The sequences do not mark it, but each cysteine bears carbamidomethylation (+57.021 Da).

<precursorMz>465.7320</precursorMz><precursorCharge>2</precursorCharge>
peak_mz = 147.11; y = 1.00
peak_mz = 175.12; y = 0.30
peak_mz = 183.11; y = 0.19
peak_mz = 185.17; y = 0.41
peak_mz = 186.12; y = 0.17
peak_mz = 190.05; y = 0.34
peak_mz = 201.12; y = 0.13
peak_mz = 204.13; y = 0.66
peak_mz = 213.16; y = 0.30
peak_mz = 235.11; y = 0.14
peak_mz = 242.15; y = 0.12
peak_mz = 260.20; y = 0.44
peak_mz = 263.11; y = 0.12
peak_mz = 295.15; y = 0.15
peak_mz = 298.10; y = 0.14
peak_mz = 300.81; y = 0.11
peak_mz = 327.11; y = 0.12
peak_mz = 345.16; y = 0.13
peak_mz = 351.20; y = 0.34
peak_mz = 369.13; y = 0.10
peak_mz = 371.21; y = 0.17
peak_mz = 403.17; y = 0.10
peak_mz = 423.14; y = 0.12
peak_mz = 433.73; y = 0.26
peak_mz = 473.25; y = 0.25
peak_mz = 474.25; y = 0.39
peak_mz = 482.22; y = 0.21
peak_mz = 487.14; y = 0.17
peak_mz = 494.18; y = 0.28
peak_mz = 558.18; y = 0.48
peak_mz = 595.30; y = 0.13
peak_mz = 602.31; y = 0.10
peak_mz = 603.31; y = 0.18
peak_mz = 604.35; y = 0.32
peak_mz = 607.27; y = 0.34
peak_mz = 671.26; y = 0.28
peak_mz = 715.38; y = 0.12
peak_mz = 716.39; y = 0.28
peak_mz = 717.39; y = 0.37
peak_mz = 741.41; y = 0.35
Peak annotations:
y(1) +K	147.11
y(2) +L	260.20
y(5) +CAI	604.35
y(6) +H	741.41
y(6)++	371.21
b(1) +[Acetyl]-M[Oxidation]	190.05
b(2) +H	327.11
b(3) +C	487.14
b(4) +A	558.18
b(5) +I	671.26
b(3)-CH4SO	423.14
b(4)-CH4SO	494.18
b(5)-CH4SO	607.27
precursor-CH4SO++	433.73
int(CAI)	345.16
int(HCA)	369.13
int(HCAI)	482.22
Possible sequences:
1. [Acetyl]-M[Oxidation]HCAILK [0.99]
Monoisotopic mass: 929.4463 Da
Precursor error: +3.4 ppm
From protein: Gamma-butyrobetaine dioxygenase (Bbox1, Q9QZU7)
Protein positions: 1-7
Stretches of unproven order: none

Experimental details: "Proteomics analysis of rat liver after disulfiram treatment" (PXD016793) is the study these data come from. Source species: Rattus norvegicus. The sample: strain: Sprague-Dawley; material: liver; treatment: none (standard diet alone); dose: 0 mg/kg body weight; medium: standard diet; time: 12 weeks. Digested with trypsin. Instrument: Q Exactive, HCD.